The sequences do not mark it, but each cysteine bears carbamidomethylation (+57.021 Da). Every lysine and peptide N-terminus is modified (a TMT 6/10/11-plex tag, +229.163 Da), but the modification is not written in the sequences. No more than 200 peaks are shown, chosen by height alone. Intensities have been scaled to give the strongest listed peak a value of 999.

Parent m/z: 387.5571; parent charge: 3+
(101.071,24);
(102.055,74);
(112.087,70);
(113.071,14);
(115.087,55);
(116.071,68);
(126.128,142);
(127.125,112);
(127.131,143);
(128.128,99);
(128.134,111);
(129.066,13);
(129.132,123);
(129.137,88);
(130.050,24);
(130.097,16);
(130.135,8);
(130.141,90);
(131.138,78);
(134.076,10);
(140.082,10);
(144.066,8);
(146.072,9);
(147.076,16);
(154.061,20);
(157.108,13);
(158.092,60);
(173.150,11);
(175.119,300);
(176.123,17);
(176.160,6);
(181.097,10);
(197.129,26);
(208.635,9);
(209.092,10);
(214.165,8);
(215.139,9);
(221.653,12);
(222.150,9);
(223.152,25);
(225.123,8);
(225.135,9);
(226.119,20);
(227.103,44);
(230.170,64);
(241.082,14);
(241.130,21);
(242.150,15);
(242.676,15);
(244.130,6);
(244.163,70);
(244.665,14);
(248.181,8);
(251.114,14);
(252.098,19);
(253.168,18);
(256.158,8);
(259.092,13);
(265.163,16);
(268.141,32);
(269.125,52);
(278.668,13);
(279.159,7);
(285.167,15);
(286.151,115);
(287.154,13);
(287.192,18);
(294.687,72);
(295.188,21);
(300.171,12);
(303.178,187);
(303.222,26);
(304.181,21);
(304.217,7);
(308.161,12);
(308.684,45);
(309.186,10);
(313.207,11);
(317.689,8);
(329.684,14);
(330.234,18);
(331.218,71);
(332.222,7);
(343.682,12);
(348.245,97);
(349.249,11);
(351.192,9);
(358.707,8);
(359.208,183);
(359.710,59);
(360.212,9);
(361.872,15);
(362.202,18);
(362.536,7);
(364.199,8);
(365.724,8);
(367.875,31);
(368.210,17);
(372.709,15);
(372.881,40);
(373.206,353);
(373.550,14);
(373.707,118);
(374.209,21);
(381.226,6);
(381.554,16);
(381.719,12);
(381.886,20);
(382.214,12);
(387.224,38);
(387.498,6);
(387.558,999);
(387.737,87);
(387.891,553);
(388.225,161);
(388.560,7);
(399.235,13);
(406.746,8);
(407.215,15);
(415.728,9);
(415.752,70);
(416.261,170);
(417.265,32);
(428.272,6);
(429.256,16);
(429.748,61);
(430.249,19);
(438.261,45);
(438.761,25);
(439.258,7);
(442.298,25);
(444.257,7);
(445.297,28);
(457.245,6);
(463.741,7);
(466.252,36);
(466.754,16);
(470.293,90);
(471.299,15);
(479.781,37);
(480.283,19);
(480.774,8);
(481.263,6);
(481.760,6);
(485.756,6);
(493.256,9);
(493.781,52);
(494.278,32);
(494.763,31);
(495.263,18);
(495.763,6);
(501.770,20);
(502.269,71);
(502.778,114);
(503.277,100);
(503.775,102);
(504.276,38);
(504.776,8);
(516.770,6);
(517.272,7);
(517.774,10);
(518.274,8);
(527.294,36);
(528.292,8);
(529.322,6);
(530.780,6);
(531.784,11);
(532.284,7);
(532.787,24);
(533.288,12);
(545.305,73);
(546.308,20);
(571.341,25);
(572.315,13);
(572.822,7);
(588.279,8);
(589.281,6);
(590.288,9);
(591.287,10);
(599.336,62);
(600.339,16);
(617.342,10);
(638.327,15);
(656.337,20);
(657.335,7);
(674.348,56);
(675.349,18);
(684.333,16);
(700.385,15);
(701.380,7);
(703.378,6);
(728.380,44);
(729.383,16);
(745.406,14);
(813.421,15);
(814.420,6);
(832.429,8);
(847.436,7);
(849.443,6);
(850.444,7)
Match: TREEIQR
Estimated confidence: 99%
Could also be: none close
Modified residues: only the fixed ones; Mass error: -1.5 ppm; Share of listed intensity explained: 66%; Backbone bonds with an ion: 6 of 6; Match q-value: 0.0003; From protein: Pyruvate dehydrogenase E1 component subunit alpha, mitochondrial (CTHT_0069820, G0SHF3); Protein's organism: Chaetomium thermophilum; Precursor neutral mass: 1159.649 Da
Peaks accounted for: 101.071 Q immonium, 102.055 E immonium, 112.087 R-NH3 immonium, 126.128 tag reporter, 127.125 tag reporter, 127.131 tag reporter, 128.128 tag reporter, 128.134 tag reporter, 129.132 tag reporter, 129.137 tag reporter, 130.135 tag reporter, 130.141 tag reporter, 131.138 tag reporter, 157.108 y(1)-H2O, 158.092 y(1)-NH3, 175.119 y(1), 176.123 y(1) M+1, 208.635 y(3) 2+, 230.170 whole tag, 241.082 int(EE-H2O), 242.150 int(IQ), 244.163 b(2) 2+, 244.665 b(2) 2+ M+1, 259.092 int(EE), 285.167 y(2)-H2O, 286.151 y(2)-NH3, 287.154 y(2)-NH3 M+1, 300.171 b(3)-NH3 2+, 303.178 y(2), 303.222 a(1), 304.181 y(2) M+1, 308.684 b(3) 2+, 309.186 b(3) 2+ M+1, 331.218 b(1), 332.222 b(1) M+1, 364.199 b(4)-H2O 2+, 373.206 b(4) 2+, 373.707 b(4) 2+ M+1, 374.209 b(4) 2+ M+2, 381.554 precursor-H2O 3+, 381.886 precursor-NH3 3+, 387.558 precursor 3+, 387.891 precursor 3+ M+1, 388.225 precursor 3+ M+2, 388.560 precursor 3+ M+3, 399.235 y(3)-NH3, 407.215 y(6)-NH3 2+, 415.728 y(6) 2+, 416.261 y(3), 417.265 y(3) M+1, 429.748 b(5) 2+, 430.249 b(5) 2+ M+1, 470.293 b(2)-NH3, 471.299 b(2)-NH3 M+1, 493.781 b(6) 2+, 494.278 b(6) 2+ M+1, 527.294 y(4)-H2O, 528.292 y(4)-H2O M+1, 545.305 y(4), 546.308 y(4) M+1, 599.336 b(3)-NH3, 600.339 b(3)-NH3 M+1, 656.337 y(5)-H2O, 657.335 y(5)-H2O M+1, 674.348 y(5), 675.349 y(5) M+1, 728.380 b(4)-NH3, 729.383 b(4)-NH3 M+1, 745.406 b(4), 813.421 y(6)-NH3, 814.420 y(6)-NH3 M+1

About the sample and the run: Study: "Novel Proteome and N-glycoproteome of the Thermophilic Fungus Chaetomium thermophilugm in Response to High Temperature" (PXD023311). Taxonomy: Thermochaetoides thermophila. Experimental condition: strain: CGMCC 3.17990; material: mycelium; medium: CCM medium; time: 3 days growth; temperature: 30, 50 and 55 °C mixed in one TMT set; fraction: 6. Enzymatic digestion was performed using trypsin. The instrument in this experiment was Q Exactive Plus; ions were fragmented by HCD.